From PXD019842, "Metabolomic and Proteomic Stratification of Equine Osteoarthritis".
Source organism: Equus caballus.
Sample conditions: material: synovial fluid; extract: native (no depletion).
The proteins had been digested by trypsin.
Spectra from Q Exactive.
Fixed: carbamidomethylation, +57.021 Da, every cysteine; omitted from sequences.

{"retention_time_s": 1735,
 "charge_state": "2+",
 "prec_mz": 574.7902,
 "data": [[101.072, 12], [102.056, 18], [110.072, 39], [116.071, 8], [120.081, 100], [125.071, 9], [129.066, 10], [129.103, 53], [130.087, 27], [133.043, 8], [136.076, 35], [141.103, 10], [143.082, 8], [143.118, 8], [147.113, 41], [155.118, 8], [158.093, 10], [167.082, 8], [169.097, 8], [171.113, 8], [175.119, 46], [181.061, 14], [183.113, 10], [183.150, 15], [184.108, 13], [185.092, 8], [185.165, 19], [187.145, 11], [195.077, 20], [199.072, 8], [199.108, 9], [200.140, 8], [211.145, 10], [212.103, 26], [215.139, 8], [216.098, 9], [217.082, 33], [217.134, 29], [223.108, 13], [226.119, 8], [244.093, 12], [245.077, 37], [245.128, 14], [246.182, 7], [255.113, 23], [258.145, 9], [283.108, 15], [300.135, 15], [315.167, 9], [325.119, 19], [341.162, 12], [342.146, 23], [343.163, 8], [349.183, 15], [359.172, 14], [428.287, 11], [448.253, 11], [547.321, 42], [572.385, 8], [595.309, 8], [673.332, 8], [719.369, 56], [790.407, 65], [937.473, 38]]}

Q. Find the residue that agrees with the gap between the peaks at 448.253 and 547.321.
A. The two peaks differ by 99.068; this matches valine (V), residue mass 99.068.

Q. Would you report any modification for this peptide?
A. No modification to report.

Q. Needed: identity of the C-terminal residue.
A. Arginine (R)

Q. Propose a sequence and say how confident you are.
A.
- NPFAGDVVSSR: almost certain, 99%

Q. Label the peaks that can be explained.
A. 175.119 y1 +R, 349.183 y3 +SS, 448.253 y4 +V, 547.321 y5 +V, 719.369 y7 +GD, 790.407 y8 +A, 937.473 y9 +F, 212.103 b2 +NP, 359.172 b3 +F, 158.093 y1-NH3, 245.128 y2-NH3, 195.077 b2-NH3, 341.162 b3-H2O, 342.146 b3-NH3, 184.108 a2, 101.072 int. AG-CO, 129.066 int. AG, 244.093 int. AGD, 343.163 int. AGDV, 120.081 imm. F

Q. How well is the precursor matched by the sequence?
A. Calculated m/z 574.7884 implies an error of +3.2 ppm.

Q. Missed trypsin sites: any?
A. Count: 0.